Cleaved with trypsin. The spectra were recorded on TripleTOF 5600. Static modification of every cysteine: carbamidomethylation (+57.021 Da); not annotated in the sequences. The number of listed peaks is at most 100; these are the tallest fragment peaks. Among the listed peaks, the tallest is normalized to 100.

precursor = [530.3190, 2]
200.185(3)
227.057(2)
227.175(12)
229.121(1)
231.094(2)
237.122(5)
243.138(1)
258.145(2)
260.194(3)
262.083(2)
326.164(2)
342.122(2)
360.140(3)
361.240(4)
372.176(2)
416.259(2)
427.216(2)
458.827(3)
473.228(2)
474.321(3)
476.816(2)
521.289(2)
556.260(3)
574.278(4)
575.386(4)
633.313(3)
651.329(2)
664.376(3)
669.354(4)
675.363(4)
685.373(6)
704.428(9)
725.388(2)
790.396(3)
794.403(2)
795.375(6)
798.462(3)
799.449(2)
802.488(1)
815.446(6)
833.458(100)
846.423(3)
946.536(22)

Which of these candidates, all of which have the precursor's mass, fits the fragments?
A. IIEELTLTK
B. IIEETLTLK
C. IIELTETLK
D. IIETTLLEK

The answer is IIEETLTLK, option B. The matched b and y ions number 6 for A, 8 for B, 6 for C and 4 for D.

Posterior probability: 0.99
Fragment annotation: 833.458 [y7], 946.536 [y8], 227.175 [b2], 704.428 [y6], 815.446 [y7-H2O], 575.386 [y5], 361.240 [y3], 260.194 [y2], 474.321 [y4], 360.140 [int. EET], 372.176 [int. IEE], 231.094 [int. ET]